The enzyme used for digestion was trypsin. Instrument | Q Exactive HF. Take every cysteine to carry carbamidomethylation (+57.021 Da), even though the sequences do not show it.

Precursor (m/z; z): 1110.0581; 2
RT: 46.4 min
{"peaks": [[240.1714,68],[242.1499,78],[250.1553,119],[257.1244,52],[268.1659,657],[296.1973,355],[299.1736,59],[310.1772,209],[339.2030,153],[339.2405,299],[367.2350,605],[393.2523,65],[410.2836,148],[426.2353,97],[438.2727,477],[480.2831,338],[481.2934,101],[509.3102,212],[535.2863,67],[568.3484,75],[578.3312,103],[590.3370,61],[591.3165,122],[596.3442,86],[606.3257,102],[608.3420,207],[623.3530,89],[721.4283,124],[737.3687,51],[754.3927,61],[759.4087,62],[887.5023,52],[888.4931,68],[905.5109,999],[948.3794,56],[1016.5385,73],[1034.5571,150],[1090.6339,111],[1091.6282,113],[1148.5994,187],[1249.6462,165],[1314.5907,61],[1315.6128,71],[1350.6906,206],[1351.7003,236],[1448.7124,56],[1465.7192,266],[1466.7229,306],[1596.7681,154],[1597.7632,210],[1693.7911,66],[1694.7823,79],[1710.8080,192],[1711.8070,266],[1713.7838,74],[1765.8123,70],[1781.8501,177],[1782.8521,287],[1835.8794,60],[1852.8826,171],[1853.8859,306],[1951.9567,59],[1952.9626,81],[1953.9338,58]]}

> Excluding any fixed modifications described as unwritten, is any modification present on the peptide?
The answer is no.

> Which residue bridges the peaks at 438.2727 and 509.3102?
A residue mass of 71.0371, that of alanine (A), matches the observed gap of 71.0375.

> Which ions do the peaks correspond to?
y2 = 310.1772, y4 = 480.2831, y5 = 608.3420, y6 = 721.4283, y8 = 905.5109, y9 = 1034.5571, y10 = 1148.5994, y11 = 1249.6462, y12 = 1350.6906, y13 = 1465.7192, y14 = 1596.7681, y15 = 1710.8080, y16 = 1781.8501, y17 = 1852.8826, y18 = 1951.9567, b3 = 268.1659, b4 = 367.2350, b5 = 438.2727, b6 = 509.3102, b7 = 623.3530, b8 = 754.3927, y5-NH3 = 591.3165, y8-H2O = 887.5023, y8-NH3 = 888.4931, y9-H2O = 1016.5385, y15-NH3 = 1693.7911, b3-H2O = 250.1553, b7-NH3 = 606.3257, b8-NH3 = 737.3687, a3 = 240.1714, a4 = 339.2405, int. LQ = 242.1499, int. AAN = 257.1244, int. PVV = 296.1973, int. LQG = 299.1736, int. PSLQ = 426.2353, int. PSLQGL = 596.3442, y12 isotope = 1351.7003, y13 isotope = 1466.7229, y14 isotope = 1597.7632, y15-NH3 isotope = 1694.7823, y15 isotope = 1711.8070, y16 isotope = 1782.8521, y17 isotope = 1853.8859, y18 isotope = 1952.9626

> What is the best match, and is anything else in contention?
APVVAANMDTTNEPSLQGLYK
Match confidence: 99%
Also possible: none found